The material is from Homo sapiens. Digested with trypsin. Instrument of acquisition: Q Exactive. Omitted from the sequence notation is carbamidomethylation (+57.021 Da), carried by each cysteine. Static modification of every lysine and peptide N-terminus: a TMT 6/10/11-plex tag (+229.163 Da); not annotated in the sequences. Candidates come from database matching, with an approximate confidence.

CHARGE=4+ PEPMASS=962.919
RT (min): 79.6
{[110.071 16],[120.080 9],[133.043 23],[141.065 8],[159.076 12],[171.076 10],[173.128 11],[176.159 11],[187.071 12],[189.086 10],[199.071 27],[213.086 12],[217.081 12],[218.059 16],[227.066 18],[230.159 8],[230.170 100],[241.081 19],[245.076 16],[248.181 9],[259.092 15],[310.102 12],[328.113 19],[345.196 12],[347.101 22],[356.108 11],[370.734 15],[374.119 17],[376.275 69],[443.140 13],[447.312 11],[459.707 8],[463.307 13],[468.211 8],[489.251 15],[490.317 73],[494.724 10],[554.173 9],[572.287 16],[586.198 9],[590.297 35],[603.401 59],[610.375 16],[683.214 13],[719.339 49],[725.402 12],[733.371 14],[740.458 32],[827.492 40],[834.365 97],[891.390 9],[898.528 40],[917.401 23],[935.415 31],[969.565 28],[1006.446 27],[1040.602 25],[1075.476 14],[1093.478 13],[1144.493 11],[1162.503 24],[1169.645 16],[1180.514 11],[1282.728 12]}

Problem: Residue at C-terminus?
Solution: Lysine (K)

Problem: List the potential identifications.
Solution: {"DGSTEDTASSLCGEEDT(ph)EDEELEAAASHLNK": 0.95}

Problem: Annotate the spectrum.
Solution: 110.071: imm. H; 133.043: imm. C(cam); 141.065: int(AS-H2O); 159.076: int(AS); 171.076: int(ST-H2O); 187.071: int(GE); 189.086: int(ST); 199.071: int(DT-H2O); 217.081: int(DT); 218.059: int(CG); 227.066: int(ED-H2O); 230.170: whole tag; 241.081: int(EE-H2O); 245.076: int(ED); 259.092: int(EE); 345.196: b1+; 347.101: int(CGE); 356.108: int(EED-H2O); 370.734: y4++; 374.119: int(EED); 376.275: y1+; 489.251: b3+; 490.317: y2+; 572.287: b4-H2O+; 590.297: b4+; 603.401: y3+; 719.339: b5+; 740.458: y4+; 827.492: y5+; 834.365: b6+; 898.528: y6+; 917.401: b7-H2O+; 935.415: b7+; 969.565: y7+; 1006.446: b8+; 1040.602: y8+; 1075.476: b9-H2O+; 1093.478: b9+; 1162.503: b10-H2O+; 1169.645: y9+; 1180.514: b10+; 1282.728: y10+

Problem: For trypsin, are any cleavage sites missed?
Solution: Zero missed sites.

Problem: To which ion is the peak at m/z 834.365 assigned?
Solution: m/z 834.365 is assigned as b6+, that is, the first 6 residues (DGSTED), charge 1+.